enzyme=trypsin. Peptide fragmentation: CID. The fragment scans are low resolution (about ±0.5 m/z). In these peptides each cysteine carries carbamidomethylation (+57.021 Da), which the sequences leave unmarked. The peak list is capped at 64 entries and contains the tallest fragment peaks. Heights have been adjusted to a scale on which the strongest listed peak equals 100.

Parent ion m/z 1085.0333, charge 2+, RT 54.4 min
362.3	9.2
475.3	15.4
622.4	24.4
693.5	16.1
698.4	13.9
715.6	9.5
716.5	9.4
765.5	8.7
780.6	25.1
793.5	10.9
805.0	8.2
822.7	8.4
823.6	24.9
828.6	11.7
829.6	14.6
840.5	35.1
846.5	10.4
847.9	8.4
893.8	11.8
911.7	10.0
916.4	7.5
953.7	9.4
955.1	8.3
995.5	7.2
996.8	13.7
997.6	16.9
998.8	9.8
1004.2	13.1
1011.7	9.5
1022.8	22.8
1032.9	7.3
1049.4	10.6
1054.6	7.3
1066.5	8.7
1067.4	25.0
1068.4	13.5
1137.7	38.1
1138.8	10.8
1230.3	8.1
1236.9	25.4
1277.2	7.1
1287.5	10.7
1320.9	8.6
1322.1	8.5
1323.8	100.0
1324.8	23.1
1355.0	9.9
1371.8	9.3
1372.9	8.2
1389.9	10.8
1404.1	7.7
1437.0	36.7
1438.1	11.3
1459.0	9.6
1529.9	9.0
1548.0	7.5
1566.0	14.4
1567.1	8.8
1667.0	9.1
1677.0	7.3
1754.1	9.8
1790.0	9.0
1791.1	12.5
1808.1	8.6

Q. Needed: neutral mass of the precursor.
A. Result 2168.052 Da; calc: (m/z − 1.00728) × 2.

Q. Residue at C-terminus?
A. Glutamine (Q)

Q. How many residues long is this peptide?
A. The peptide is 20 residues long.

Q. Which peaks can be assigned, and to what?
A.
y3	362.3
y5	622.4
y6	693.5
y7	780.6
y8	893.8
y9	1022.8
y10	1137.7
y11	1236.9
y12	1323.8
y13	1437.0
y14	1566.0
y15	1667.0
y16	1754.1
b8	846.5
b10	1032.9
b13	1389.9
b17	1808.1
b7-H2O	715.6
b8-H2O	828.6
b8-NH3	829.6
b9-NH3	916.4
b13-H2O	1371.8
b15-H2O	1529.9
b16-H2O	1677.0
b17-H2O	1790.0
b17-NH3	1791.1
y4 or a5	475.3
y10 13C	1138.8
y12 13C	1324.8
b13-H2O 13C	1372.9
y13 13C	1438.1
y14 13C	1567.1

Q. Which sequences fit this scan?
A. QTGESTEISVDELSAFISKQ, 0.99

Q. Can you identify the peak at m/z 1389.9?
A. You are looking at b13 at m/z 1389.9, which corresponds to the first 13 residues (QTGESTEISVDEL), charge 1+.